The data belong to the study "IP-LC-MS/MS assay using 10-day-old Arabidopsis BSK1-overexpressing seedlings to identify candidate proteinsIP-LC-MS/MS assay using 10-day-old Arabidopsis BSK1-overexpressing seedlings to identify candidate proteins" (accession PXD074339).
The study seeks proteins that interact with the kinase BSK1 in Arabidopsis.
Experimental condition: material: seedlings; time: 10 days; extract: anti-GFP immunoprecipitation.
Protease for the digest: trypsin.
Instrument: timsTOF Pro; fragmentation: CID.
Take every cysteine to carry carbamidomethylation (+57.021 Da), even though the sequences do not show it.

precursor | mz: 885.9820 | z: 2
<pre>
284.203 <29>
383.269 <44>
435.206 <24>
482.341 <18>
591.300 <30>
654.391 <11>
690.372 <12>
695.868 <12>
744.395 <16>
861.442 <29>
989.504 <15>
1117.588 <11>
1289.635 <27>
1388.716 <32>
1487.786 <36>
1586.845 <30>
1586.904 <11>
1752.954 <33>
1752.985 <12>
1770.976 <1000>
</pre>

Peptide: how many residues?
Length: 18 residues.

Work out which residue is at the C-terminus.
That is lysine (K).

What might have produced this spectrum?
AIVVVGDKQGNVGVGCAK
Estimated probability: 0.99

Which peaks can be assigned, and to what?
  284.20 b3
  383.27 b4
  435.21 y4
  482.34 b5
  591.30 y6
  654.39 b7
  690.37 y7
  744.40 y15 2+
  861.44 y9
  989.50 y10
  1117.59 y11
  1289.64 y13
  1388.72 y14
  1487.79 y15
  1586.85 y16
  1770.98 precursor

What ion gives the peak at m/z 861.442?
The peak at m/z 861.442 is assigned to y9, which represents the last 9 residues (GNVGVGCAK), charge 1+.

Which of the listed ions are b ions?
b3, b4, b5 and b7.